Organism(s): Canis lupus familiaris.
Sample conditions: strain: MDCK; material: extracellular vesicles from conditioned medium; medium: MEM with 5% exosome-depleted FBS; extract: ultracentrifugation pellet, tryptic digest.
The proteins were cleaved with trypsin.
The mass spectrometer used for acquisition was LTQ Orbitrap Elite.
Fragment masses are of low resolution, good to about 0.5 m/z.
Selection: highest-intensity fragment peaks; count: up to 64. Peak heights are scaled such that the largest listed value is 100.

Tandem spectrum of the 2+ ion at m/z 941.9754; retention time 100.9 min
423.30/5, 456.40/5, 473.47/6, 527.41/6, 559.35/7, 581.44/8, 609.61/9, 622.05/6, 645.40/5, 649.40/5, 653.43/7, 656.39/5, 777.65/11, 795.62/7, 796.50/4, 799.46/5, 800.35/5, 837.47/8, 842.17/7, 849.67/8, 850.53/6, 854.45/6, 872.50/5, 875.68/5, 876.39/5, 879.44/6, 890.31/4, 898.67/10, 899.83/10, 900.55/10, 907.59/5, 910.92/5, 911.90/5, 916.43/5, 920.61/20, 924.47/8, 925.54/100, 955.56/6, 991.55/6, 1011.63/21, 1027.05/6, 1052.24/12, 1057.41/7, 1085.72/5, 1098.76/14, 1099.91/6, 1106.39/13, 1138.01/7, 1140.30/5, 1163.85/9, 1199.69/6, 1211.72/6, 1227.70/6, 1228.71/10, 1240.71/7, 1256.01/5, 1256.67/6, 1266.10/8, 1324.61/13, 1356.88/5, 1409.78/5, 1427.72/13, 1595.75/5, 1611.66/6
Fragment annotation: 559.35 y5+ | 1011.63 y9+ | 1227.70 y11+ +ES | 1356.88 y12+ +E | 1427.72 y13+ +A | 456.40 b4+ | 527.41 b5+ +A | 656.39 b6+ +E | 872.50 b8+ +ES | 1211.72 b11+ +PEL | 1324.61 b12+ +L | 1611.66 b15+ +SAE | 1409.78 y13-H2O+ | 854.45 b8-H2O+ | 1098.76 y10+ or b10+
Candidates:
  [Carbamidomethyl]-ADLVAEESPELLSAEPR, fair, 65%